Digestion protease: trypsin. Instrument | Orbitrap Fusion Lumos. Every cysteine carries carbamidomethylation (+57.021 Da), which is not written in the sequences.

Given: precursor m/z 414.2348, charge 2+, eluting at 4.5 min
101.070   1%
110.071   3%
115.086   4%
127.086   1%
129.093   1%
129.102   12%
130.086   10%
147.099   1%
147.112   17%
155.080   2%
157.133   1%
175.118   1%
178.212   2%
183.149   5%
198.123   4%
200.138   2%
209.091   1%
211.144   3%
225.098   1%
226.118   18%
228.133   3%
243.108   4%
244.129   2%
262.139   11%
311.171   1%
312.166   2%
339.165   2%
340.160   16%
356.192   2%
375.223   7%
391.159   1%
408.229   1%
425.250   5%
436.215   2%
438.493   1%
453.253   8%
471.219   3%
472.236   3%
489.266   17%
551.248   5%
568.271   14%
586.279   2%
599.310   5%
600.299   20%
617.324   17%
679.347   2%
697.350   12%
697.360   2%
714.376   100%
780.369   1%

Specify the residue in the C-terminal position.
Lysine (K)

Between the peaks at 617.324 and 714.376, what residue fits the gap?
gap=97.052; residue=proline (P); residue mass=97.053

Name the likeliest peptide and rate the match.
LPQNLDK
Est. probability: 99%

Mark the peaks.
[(101.070, "Imm-Q"), (129.102, "y1-H2O"), (130.086, "y1-NH3"), (147.112, "y1"), (183.149, "a2"), (198.123, "int PQ-CO"), (200.138, "int NL-CO"), (211.144, "b2"), (226.118, "int PQ"), (228.133, "int NL"), (243.108, "int QN"), (244.129, "y2-H2O"), (262.139, "y2"), (340.160, "int PQN"), (356.192, "int QNL"), (375.223, "y3"), (436.215, "b4-NH3"), (471.219, "int QNLD"), (472.236, "y4-NH3"), (489.266, "y4"), (568.271, "int PQNLD"), (599.310, "y5-H2O"), (600.299, "y5-NH3"), (617.324, "y5"), (697.350, "y6-NH3"), (714.376, "y6")]

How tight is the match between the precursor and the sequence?
The calculated m/z is 414.2347, so the error is +0.2 ppm.

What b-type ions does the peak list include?
b2.